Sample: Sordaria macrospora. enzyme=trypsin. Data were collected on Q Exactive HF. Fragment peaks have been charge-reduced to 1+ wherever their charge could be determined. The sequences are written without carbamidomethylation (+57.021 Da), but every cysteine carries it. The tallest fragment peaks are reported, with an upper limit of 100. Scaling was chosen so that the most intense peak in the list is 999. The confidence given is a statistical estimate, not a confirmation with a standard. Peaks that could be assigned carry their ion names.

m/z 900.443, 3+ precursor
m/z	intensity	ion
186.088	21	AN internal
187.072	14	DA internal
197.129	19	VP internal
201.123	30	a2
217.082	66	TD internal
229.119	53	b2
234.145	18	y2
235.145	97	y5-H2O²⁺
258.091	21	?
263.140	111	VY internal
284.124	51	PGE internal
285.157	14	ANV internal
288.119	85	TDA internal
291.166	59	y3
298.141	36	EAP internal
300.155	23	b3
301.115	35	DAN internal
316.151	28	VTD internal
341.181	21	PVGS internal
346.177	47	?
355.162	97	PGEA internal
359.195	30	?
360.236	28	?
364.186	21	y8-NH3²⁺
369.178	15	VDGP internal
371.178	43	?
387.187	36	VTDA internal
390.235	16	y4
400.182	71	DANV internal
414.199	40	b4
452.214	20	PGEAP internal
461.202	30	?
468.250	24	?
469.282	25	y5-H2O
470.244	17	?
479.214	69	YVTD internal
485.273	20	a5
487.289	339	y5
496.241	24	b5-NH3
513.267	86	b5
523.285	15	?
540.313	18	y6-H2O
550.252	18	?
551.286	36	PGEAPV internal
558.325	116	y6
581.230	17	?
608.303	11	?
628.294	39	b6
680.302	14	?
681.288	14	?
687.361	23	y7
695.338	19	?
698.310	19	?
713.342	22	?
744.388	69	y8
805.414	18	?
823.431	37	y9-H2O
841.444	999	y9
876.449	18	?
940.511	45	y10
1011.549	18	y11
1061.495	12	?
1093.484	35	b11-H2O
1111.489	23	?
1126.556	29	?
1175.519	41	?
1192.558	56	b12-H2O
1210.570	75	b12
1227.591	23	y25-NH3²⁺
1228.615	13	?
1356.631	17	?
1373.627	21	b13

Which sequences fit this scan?
1. IDANVDGPNNTVYVTDAVPGEAPVGSK | 99%